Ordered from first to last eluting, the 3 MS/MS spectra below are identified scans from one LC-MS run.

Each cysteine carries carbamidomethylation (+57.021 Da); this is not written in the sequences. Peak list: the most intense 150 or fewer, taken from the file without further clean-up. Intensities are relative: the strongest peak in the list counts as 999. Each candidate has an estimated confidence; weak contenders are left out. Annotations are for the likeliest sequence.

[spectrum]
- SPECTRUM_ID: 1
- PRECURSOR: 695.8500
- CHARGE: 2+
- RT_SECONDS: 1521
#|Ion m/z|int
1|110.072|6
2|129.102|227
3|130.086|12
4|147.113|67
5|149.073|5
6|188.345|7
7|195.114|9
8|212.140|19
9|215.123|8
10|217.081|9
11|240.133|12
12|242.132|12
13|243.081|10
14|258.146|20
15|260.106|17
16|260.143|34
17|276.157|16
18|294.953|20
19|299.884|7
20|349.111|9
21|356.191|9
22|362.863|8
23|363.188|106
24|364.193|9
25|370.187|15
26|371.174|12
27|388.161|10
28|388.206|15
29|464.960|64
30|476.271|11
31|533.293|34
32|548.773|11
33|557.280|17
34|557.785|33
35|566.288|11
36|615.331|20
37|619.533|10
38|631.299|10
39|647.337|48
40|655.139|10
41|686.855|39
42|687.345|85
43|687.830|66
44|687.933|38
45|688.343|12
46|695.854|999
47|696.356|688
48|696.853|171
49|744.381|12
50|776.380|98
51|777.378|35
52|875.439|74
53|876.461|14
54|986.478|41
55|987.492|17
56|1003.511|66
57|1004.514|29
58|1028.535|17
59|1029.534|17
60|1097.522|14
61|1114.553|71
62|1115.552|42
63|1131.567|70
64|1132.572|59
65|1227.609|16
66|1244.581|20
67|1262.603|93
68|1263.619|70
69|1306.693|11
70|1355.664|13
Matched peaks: 129.10 (y1-H2O+); 130.09 (y1-NH3+); 147.11 (y1+); 217.08 (int SE); 242.13 (b2-H2O+); 258.15 (y2-H2O+); 260.11 (int MQ); 260.14 (b2+); 276.16 (y2+); 356.19 (int QQV); 363.19 (y3+); 364.19 (y3+ 13C); 370.19 (b3-H2O+); 371.17 (b3-NH3+); 388.21 (b3+); 476.27 (y4+); 533.29 (y5+); 557.28 (y10-H2O++); 566.29 (y10++); 615.33 (b5+); 647.34 (y6+); 686.86 (precursor-H2O++); 687.35 (precursor-NH3++); 695.85 (precursor++); 696.36 (precursor++ 13C); 696.85 (precursor++ 13C2); 744.38 (b6+); 776.38 (y7+); 777.38 (y7+ 13C); 875.44 (y8+); 986.48 (y9-NH3+); 1003.51 (y9+); 1004.51 (y9+ 13C); 1028.54 (b9+); 1029.53 (b9+ 13C); 1114.55 (y10-NH3+); 1115.55 (y10-NH3+ 13C); 1131.57 (y10+); 1132.57 (y10+ 13C); 1244.58 (b11+); 1262.60 (y11+)
Match: KMQQVENGLSEK (confidence 0.90)
Modified residues: none
Formula: C57H99N17O21S
Observed mass: 1389.685 Da

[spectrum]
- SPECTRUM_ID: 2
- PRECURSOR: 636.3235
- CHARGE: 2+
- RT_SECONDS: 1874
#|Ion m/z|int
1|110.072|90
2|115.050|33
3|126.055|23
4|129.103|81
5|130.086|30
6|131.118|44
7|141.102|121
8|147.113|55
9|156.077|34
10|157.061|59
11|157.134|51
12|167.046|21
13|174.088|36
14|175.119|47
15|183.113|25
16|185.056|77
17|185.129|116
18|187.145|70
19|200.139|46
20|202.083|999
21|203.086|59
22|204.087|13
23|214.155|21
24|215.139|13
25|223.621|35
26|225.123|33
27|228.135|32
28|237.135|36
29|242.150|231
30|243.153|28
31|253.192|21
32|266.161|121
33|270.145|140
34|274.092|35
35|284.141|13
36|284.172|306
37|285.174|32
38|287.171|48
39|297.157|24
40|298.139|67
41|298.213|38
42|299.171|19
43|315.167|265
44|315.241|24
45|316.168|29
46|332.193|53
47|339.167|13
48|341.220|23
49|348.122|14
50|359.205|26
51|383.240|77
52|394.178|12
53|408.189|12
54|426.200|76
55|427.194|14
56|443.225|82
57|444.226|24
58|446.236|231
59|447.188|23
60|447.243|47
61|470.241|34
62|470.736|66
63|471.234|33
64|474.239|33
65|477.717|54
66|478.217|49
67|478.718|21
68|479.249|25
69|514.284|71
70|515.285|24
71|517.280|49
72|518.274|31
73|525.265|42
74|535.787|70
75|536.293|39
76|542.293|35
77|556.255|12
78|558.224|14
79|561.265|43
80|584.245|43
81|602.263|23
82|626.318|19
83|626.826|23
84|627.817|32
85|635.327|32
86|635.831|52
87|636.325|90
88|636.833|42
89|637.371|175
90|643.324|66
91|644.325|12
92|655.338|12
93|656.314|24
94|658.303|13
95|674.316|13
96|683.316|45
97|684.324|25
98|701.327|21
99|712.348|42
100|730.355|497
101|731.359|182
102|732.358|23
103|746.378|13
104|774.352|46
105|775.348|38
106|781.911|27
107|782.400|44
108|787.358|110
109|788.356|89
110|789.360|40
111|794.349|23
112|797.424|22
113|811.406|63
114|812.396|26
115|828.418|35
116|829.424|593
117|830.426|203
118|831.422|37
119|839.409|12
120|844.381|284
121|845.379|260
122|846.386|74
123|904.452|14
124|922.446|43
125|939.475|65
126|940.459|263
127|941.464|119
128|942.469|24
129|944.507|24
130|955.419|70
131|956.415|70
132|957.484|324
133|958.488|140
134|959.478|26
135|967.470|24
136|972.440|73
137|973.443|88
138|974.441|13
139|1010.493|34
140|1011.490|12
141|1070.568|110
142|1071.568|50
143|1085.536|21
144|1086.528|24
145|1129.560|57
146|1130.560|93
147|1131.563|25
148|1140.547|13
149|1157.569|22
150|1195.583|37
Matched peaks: 110.07 (H immonium); 129.10 (y1-H2O+); 130.09 (y1-NH3+); 147.11 (y1+); 174.09 (a2+); 185.06 (b2-NH3+); 200.14 (int NI-CO); 202.08 (b2+); 203.09 (b2+ 13C); 204.09 (b2+ 13C2); 214.16 (int IQ-CO); 228.14 (int NI); 237.14 (int VH); 242.15 (int IQ); 243.15 (int IQ 13C); 266.16 (y2-H2O+); 284.17 (y2+); 285.17 (y2+ 13C); 287.17 (a3+); 297.16 (b3-H2O+); 298.14 (b3-NH3+); 315.17 (b3+); 316.17 (b3+ 13C); 341.22 (int IQV); 348.12 (int SEM); 383.24 (y3+); 426.20 (b4-NH3+); 443.23 (b4+); 444.23 (b4+ 13C); 447.19 (int VSEM); 470.24 (y8-H2O++); 470.74 (y8-NH3++); 471.23 (y8-NH3++ 13C); 479.25 (y8++); 514.28 (y4+); 515.29 (y4+ 13C); 525.27 (b5-NH3+); 535.79 (y9++); 536.29 (y9++ 13C); 542.29 (b5+); 627.82 (precursor-NH3++); 636.33 (precursor++); 636.83 (precursor++ 13C); 643.32 (y5+); 644.33 (y5+ 13C); 712.35 (y6-H2O+); 730.36 (y6+); 731.36 (y6+ 13C); 732.36 (y6+ 13C2); 811.41 (y7-H2O+); 812.40 (y7-NH3+); 829.42 (y7+); 830.43 (y7+ 13C); 939.48 (y8-H2O+); 940.46 (y8-NH3+); 941.46 (y8-NH3+ 13C); 942.47 (y8-NH3+ 13C2); 957.48 (y8+); 958.49 (y8+ 13C); 1070.57 (y9+); 1071.57 (y9+ 13C)
Match: SNIQVSEMVHK (confidence 0.99)
Modified residues: none
Formula: C53H90N16O18S
Observed mass: 1270.632 Da

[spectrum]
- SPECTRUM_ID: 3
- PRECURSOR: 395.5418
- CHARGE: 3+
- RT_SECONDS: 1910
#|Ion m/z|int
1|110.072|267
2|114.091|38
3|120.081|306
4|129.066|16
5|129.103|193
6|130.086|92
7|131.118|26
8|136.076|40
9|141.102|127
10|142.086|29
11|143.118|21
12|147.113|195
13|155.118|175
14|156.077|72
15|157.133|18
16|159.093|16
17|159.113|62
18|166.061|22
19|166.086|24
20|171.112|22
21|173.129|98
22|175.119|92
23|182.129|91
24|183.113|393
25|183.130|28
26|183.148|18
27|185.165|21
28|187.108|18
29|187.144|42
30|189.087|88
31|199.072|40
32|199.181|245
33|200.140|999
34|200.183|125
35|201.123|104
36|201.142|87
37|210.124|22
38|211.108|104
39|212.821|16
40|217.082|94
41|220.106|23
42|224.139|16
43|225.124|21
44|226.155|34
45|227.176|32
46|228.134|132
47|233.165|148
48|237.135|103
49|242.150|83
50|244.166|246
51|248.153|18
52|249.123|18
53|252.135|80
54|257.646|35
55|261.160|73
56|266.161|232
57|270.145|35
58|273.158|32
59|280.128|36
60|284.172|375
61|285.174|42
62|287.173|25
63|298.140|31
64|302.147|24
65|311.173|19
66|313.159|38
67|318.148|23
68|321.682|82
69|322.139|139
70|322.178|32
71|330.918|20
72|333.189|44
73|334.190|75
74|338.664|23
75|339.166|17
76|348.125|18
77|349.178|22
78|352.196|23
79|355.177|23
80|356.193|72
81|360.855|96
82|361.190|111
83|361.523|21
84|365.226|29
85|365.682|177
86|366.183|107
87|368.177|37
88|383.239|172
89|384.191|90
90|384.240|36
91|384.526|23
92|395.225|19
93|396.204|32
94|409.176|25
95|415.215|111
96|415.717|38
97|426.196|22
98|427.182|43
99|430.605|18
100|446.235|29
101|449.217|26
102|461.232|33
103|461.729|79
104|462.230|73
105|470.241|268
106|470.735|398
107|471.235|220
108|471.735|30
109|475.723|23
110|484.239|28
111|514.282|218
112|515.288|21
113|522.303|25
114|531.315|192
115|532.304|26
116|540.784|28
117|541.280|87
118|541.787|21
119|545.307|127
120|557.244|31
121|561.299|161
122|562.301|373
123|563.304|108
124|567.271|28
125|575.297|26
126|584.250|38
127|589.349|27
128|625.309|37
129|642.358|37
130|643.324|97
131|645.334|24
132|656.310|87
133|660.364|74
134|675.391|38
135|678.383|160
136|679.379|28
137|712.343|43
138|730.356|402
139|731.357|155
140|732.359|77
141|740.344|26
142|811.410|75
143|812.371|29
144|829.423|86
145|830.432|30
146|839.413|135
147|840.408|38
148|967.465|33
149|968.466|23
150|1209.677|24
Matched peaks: 110.07 (H immonium); 129.10 (y1-H2O+); 130.09 (y1-NH3+); 147.11 (y1+); 159.11 (int VS-CO); 187.11 (int VS); 189.09 (int SE-CO); 199.07 (int SE-H2O); 200.14 (a2+); 201.14 (a2+ 13C); 210.12 (b2-H2O+); 211.11 (b2-NH3+); 217.08 (int SE); 228.13 (b2+); 237.14 (int VH); 242.15 (int IQ); 257.65 (y4++); 266.16 (y2-H2O+); 284.17 (y2+); 285.17 (y2+ 13C); 313.16 (y5-H2O++); 348.13 (int SEM); 356.19 (b3+); 365.68 (y6++); 366.18 (y6++ 13C); 368.18 (int MVH); 383.24 (y3+); 384.24 (y3+ 13C); 415.22 (y7++); 415.72 (y7++ 13C); 470.24 (y8-H2O++); 470.74 (y8-NH3++); 471.24 (y8-NH3++ 13C); 471.74 (y8-NH3++ 13C2); 514.28 (y4+); 515.29 (y4+ 13C); 625.31 (y5-H2O+); 643.32 (y5+); 712.34 (y6-H2O+); 730.36 (y6+); 731.36 (y6+ 13C); 732.36 (y6+ 13C2); 811.41 (y7-H2O+); 829.42 (y7+); 830.43 (y7+ 13C)
Match: NIQVSEMVHK (confidence 0.99)
Modified residues: none
Formula: C50H85N15O16S
Observed mass: 1183.604 Da

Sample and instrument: The sample under study is from Homo sapiens. Fragmented by HCD.